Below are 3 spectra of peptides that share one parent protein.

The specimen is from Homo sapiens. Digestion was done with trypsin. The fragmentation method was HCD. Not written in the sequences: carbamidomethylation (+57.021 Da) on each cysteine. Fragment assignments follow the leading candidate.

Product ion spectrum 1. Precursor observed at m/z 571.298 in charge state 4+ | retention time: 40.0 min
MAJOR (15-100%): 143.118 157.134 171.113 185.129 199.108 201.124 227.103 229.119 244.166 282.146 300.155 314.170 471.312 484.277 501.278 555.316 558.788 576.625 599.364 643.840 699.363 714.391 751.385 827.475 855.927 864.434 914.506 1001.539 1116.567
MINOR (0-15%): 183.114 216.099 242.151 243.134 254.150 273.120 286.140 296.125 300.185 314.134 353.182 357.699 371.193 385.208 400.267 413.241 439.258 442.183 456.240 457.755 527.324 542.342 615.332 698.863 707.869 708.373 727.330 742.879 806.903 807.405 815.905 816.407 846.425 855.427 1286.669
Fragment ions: 599.364 is y6 | 157.134 is a2 | 714.391 is y7 | 185.129 is b2 | 643.840 is y13++ | 864.434 is y17++ | 227.103 is int. PE | 751.385 is y15++ | 314.170 is b3 | 282.146 is int. EVA-H2O | 576.625 is y17+++ | 555.316 is b6 | 201.124 is int. SL | 1116.567 is y11 | 1001.539 is y10 | 827.475 is y8 | 229.119 is int. EV | 484.277 is b5 | 501.278 is y10++ | 558.788 is y11++ | 244.166 is y2 | 199.108 is int. PE-CO | 171.113 is int. VA | 914.506 is y9 | 300.155 is int. EVA | 855.927 is y17-NH3++ | 143.118 is int. VA-CO | 1286.669 is y13 | 216.099 is int. SQ | 855.427 is y17-H2O++ | 413.241 is b4 | 314.134 is int. PES | 816.407 is y16++ 13C | 296.125 is int. PES-H2O | 183.114 is int. SL-H2O | 542.342 is y5 | 300.185 is y6++ | 371.193 is int. EVAA | 815.905 is y16++ | 243.134 is int. LE | 400.267 is y3 | 615.332 is y12++ | 807.405 is y16-H2O++ 13C | 286.140 is int. GLD | 708.373 is y14++ 13C | 357.699 is y7++ | 698.863 is y14-H2O++ | 707.869 is y14++ | 742.879 is y15-NH3++ | 242.151 is int. VAA | 457.755 is y9++ | 273.120 is int. SQG | 527.324 is a6 | 806.903 is y16-H2O++
Ranked matches:
* ALEVAAPESQGLDSSLDGAARPK (firm)

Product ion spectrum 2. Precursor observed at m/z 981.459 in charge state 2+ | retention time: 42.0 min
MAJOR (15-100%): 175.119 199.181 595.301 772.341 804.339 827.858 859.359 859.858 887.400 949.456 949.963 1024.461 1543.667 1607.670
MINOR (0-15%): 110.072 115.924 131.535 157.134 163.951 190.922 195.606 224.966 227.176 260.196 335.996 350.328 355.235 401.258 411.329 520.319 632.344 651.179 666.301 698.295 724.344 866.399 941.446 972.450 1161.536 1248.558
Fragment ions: 804.339 is y12++ | 949.963 is parent-CH4SO++ 13C | 772.341 is y12-CH4SO++ | 949.456 is parent-CH4SO++ | 859.858 is y13-NH3++ | 1024.461 is y7 | 887.400 is y6 | 1607.670 is y12 | 1543.667 is y12-CH4SO | 859.359 is y13-H2O++ | 595.301 is y4 | 175.119 is y1 | 199.181 is a2 | 666.301 is y10-CH4SO++ | 1161.536 is y8 | 227.176 is b2 | 355.235 is b3 | 972.450 is parent-H2O++ | 698.295 is y10++ | 1248.558 is y9 | 724.344 is y5 | 110.072 is H immonium
Ranked matches:
* LLQPDM[Oxidation]SHHYESWFR (firm)

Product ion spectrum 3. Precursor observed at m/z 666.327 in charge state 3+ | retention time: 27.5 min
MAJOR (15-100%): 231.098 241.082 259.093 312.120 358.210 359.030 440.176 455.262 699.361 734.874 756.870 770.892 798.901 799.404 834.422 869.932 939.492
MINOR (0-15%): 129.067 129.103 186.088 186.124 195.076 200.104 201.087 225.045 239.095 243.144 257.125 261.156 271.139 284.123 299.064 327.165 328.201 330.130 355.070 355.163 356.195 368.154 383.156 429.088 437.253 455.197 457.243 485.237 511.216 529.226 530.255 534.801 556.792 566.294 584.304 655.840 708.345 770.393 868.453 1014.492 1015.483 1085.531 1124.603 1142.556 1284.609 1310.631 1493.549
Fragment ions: 455.262 is y5 | 312.120 is b3-H2O | 799.404 is y19++ 13C | 734.874 is y17++ | 798.901 is y19++ | 440.176 is b5-H2O | 699.361 is y16++ | 259.093 is b2 | 231.098 is a2 | 834.422 is y20++ | 939.492 is y11 | 358.210 is y4 | 241.082 is b2-H2O | 770.892 is y18++ 13C | 868.453 is y10 | 770.393 is y18++ | 383.156 is b4-H2O | 330.130 is b3 | 511.216 is b6-H2O | 655.840 is y15++ | 200.104 is int. AAG | 257.125 is int. AGGA | 584.304 is y6 | 566.294 is y6-H2O | 186.124 is y2-H2O | 271.139 is int. AAGA | 129.067 is int. AG | 129.103 is y1-H2O | 1124.603 is y13 | 186.088 is int. AGG | 243.144 is y3-H2O | 261.156 is y3 | 201.087 is int. EA | 529.226 is b6
Ranked matches:
* EEAAGAASGEGKAGGAVEPPGGK (firm)

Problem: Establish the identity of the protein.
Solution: Transcription factor Sp6 (SP6, Q3SY56).

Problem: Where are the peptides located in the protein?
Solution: LLQPDMSHHYESWFR (95-109), ALEVAAPESQGLDSSLDGAARPK (191-213), EEAAGAASGEGKAGGAVEPPGGK (341-363).

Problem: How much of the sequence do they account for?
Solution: Of the 376 residues in the protein, the peptides cover 61, or 16%.